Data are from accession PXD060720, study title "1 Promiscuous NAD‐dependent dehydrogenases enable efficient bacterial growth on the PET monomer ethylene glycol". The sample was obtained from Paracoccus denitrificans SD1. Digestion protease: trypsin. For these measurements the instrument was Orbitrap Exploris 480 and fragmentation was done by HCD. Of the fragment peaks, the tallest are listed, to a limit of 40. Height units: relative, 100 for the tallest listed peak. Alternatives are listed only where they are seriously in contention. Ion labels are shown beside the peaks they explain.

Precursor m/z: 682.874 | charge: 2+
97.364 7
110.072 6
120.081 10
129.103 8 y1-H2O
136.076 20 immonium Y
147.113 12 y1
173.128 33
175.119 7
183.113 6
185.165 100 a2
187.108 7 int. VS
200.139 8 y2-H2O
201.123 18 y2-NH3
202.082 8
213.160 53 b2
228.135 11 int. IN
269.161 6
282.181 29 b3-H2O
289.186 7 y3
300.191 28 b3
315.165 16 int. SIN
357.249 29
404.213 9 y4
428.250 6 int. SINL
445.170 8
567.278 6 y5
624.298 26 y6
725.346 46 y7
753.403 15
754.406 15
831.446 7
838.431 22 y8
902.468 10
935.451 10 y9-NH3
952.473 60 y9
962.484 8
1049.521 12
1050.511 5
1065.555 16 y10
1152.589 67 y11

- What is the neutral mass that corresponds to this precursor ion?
  Multiplying (m/z − 1.00728) by 2 gives a neutral mass of 1363.733 Da.

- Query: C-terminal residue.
  The residue is lysine (K).

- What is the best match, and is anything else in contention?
  LVSINLTGYDAAK (secure, 99%)

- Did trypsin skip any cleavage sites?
  The peptide contains none.